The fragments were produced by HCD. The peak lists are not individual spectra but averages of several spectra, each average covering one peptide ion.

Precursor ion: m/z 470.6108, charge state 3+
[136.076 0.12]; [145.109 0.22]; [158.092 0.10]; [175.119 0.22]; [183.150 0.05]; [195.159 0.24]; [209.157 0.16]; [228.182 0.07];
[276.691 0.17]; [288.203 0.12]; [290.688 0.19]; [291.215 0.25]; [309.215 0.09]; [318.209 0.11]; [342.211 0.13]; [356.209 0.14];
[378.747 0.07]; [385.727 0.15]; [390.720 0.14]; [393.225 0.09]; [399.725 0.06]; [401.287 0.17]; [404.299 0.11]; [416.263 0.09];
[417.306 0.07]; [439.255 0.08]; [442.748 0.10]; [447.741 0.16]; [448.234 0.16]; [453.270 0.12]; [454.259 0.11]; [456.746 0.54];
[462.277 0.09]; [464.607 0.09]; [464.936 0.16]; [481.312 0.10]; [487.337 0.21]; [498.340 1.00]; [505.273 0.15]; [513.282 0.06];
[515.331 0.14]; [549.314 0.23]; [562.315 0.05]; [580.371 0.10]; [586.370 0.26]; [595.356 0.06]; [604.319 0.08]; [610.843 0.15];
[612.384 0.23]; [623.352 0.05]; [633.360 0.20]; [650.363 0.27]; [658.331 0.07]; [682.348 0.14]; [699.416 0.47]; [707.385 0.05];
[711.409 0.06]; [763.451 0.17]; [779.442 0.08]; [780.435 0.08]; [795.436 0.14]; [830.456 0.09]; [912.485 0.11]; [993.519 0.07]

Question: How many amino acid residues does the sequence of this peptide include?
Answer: The peptide is 9 residues long.

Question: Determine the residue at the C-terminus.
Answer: The residue is arginine (R).

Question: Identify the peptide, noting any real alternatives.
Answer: [iTRAQ4plex]-K[iTRAQ4plex]YMSNPLLR
Match probability: 99%
Alternative assignments: none in contention

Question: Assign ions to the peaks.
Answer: 175.119 -> y1 +R, 288.203 -> y2 +L, 401.287 -> y3 +L, 498.340 -> y4 +P, 612.384 -> y5 +N, 699.416 -> y6 +S, 830.456 -> y7 +M, 993.519 -> y8 +Y, 417.306 -> b1 +[iTRAQ4plex]-K[iTRAQ4plex], 209.157 -> b1^2, 580.371 -> b2 +Y, 290.688 -> b2^2, 711.409 -> b3 +M, 356.209 -> b3^2, 399.725 -> b4^2 +S, 912.485 -> b5 +N, 456.746 -> b5^2, 505.273 -> b6^2 +P, 158.092 -> y1-17, 481.312 -> y4-17, 595.356 -> y5-17, 780.435 -> b4-18, 390.720 -> b4-18^2, 447.741 -> b5-18^2, 448.234 -> b5-17^2, 464.607 -> p-18^3, 464.936 -> p-17^3, 136.076 -> Imm-Y, 145.109 -> whole tag

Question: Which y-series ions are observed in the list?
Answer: y1, y2, y3, y4, y5, y6, y7 and y8.

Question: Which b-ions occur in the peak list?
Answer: b1, b2, b3, b4, b5 and b6.

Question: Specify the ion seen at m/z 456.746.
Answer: Assignment for m/z 456.746: b5^2, i.e. the first 5 residues (KYMSN), charge 2+.